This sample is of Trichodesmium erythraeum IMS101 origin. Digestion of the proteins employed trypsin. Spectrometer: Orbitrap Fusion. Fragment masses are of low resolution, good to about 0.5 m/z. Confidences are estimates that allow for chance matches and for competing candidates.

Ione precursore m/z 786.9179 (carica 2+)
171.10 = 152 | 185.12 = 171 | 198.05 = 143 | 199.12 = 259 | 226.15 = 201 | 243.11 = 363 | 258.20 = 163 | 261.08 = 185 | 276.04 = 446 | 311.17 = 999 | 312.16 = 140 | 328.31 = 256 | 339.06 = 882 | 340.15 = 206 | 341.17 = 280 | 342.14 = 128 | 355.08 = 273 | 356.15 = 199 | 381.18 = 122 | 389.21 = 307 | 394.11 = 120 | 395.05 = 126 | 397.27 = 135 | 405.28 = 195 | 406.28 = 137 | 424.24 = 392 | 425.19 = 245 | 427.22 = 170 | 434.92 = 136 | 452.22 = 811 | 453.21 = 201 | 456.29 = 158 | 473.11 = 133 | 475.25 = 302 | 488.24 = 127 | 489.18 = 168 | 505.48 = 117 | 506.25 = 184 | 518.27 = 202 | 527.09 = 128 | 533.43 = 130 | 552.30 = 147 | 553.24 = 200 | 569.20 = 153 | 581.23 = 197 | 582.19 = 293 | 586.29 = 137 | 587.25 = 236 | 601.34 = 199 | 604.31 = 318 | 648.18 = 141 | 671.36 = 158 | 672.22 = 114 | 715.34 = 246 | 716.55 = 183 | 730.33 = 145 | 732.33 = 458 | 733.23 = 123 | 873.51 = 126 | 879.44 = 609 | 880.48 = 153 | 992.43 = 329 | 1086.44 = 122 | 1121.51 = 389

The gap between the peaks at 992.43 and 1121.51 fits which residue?
The step is 129.08; glutamate (E) has residue mass 129.04 and matches it.

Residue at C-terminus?
Lysine, i.e. K.

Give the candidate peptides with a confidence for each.
(pyro)-QNIIEIFQETLNK
Probability: 99%
Runners-up: none in contention

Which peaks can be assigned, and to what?
198.05 = a2, 226.15 = b2, 243.11 = y2-H2O, 261.08 = y2, 311.17 = a3, 339.06 = b3, 424.24 = a4, 452.22 = b4, 453.21 = b4 isotope, 475.25 = y4, 553.24 = a5, 581.23 = b5, 586.29 = y5-H2O, 587.25 = y5-NH3, 604.31 = y5, 715.34 = y6-NH3, 732.33 = y6, 733.23 = y6 isotope, 879.44 = y7, 880.48 = y7 isotope, 992.43 = y8, 1121.51 = y9

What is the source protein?
Gas vesicle synthesis GvpLGvpF (Tery_2339, Q112L5), residues 186 to 198.

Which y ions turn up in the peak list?
y2, y4, y5, y6, y7, y8 and y9.